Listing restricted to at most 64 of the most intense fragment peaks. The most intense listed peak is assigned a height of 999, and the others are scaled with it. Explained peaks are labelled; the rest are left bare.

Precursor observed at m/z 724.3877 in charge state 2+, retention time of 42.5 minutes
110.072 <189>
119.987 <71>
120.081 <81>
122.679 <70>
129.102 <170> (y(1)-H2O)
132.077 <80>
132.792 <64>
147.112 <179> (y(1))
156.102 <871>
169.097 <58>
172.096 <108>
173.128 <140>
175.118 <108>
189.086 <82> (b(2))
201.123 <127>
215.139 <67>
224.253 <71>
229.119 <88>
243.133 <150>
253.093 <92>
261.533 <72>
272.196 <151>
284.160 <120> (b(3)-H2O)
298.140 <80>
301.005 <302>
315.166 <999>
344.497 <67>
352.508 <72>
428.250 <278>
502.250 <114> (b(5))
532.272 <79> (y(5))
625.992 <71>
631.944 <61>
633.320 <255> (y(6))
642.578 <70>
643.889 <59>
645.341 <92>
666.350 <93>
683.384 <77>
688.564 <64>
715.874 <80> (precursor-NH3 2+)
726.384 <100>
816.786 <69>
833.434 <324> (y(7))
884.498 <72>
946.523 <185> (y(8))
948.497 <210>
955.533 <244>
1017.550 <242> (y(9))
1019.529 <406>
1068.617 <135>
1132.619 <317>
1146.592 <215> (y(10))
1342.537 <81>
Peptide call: TSLEAIK(lac)TAADQK, probability 0.90
Modifications: lactylation on K7; Elemental formula: C61H106N16O24; Mass error: +2.9 ppm; Protein: Alanine--tRNA ligase (LOC113214285, A0A9C6U919); Position in protein: 782-794; Observed mass: 1446.761 Da; Order not fixed by the main ion series: T1-S2, A9-Q12

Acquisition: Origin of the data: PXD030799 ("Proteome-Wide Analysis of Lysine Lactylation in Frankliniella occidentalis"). The specimen is from Frankliniella sp. BIOUG14947-G11. Sample details: material: whole insect; extract: anti-lactyllysine immunoaffinity enrichment. Digest: trypsin. MS2 spectra: HCD, acquired on Q Exactive HF.